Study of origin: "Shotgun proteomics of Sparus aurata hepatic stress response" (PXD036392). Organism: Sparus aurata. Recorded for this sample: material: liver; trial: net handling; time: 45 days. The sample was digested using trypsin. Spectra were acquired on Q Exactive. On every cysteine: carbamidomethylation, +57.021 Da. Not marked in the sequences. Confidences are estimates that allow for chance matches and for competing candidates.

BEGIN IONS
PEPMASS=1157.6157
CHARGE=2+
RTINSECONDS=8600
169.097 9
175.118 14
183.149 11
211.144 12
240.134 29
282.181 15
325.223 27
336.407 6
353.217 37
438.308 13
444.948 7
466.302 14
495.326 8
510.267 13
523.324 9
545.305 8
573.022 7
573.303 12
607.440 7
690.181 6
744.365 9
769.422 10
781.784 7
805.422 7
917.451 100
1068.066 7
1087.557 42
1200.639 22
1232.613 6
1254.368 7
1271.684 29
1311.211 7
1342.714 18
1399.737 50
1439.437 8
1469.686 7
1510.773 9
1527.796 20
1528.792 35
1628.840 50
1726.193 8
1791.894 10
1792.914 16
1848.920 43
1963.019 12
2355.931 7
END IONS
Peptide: LPAALGYTQGAALGIPYFTAYR
Conf.: 0.99
Modifications: none | Monoisotopic mass: 2313.2158 Da | Explained intensity: 82% | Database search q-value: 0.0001 | Source protein: Crystallin, zeta (quinone reductase) (CRYZ, A0A671VR93) | Residues: 117-138 | Order not shown by the fragments: L1-P2, G14-I15, P16-F18, T19-Y21
Peak labels:
int(PA)	169.097
y1	175.118
a2	183.149
b2	211.144
int(PAA)	240.134
b3	282.181
a4	325.223
b4	353.217
a5	438.308
b5	466.302
a6	495.326
y4	510.267
b6	523.324
int(PAALGY)	573.303
b8-18	769.422
y7	917.451
y9	1087.557
y10	1200.639
y11	1271.684
y12	1342.714
y13	1399.737
y14-17	1510.773
y14	1527.796
y14 13C	1528.792
y15	1628.840
y16	1791.894
y17	1848.920